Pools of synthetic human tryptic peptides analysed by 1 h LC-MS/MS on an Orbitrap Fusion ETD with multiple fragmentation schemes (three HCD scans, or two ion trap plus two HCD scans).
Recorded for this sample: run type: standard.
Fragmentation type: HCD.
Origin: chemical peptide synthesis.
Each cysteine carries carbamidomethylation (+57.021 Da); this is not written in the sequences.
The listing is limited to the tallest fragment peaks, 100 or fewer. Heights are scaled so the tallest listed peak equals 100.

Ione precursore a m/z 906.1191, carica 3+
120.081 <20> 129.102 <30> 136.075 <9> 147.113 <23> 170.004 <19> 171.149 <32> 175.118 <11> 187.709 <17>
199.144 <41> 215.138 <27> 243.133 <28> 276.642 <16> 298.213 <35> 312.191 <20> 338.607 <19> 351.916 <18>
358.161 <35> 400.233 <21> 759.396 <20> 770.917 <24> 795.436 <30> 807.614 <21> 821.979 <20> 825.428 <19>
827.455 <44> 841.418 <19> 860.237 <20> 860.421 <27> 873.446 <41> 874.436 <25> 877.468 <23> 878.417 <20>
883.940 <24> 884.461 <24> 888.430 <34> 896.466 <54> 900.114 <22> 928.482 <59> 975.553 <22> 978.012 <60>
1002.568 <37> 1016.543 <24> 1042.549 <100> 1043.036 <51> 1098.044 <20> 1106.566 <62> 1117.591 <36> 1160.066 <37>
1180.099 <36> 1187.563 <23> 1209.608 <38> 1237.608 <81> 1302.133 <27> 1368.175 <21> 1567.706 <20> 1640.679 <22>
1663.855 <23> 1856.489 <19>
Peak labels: Imm-F (120.081) | y1 (175.118) | a2 (215.138) | b2 (243.133) | b3 (358.161) | y3 (400.233) | y12++ (770.917) | y13++ (827.455) | b14++ (860.421) | y7 (884.461) | parent-H2O+++ (900.114) | y15++ (928.482) | y16++ (978.012) | y17++ (1042.549) | y18-NH3++ (1098.044) | y18++ (1106.566) | y19++ (1180.099) | y20++ (1237.608) | y21++ (1302.133)
Candidates, best first:
1. LEDFQEVSDLRCLNISFLHPQR [near certain, 99%]
Modified residues: only the fixed ones
Elemental formula: C119H186N34O37S
Monoisotopic mass: 2715.3439 Da
Mass error: -3.1 ppm
Intensity explained: 42%
Cleavages seen: 13 of 21